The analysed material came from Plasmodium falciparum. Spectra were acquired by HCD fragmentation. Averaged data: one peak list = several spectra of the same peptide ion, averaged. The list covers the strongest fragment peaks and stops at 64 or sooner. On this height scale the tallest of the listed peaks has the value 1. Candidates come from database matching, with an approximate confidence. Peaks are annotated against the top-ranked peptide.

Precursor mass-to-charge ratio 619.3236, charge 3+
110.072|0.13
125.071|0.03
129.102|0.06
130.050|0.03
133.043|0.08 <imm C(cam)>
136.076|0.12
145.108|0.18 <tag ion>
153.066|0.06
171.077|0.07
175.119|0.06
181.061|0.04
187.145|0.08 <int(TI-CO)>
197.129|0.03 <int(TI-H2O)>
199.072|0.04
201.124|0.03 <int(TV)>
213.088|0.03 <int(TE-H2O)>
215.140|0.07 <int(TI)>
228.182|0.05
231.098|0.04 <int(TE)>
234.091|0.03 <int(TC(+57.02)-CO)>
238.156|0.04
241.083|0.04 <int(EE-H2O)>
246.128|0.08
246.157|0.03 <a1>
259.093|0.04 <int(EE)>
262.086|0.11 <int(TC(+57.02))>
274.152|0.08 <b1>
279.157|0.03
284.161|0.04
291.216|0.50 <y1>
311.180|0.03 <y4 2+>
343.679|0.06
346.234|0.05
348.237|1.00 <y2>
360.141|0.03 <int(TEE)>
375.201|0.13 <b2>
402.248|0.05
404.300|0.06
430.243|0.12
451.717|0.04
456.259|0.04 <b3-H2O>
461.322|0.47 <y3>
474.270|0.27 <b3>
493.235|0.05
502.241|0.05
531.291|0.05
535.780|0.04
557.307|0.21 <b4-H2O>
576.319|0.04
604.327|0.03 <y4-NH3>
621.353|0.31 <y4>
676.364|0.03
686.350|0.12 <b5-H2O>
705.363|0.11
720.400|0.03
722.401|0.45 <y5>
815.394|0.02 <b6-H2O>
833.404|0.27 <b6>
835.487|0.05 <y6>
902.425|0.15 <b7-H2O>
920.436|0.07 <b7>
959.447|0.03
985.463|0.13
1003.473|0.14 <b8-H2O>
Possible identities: {"(+144.10)-ETVTEESTITC(+57.02)LGK(+144.10)": 0.99}
Modifications: an iTRAQ 4-plex tag on the N-terminus, carbamidomethylation on C11 and an iTRAQ 4-plex tag on K14 | Molecular formula: C72[13C]6H134N18[15N]2O29S | Calculated mass: 1854.9488 Da | Matched intensity: 74% | Bond coverage: 11 of 13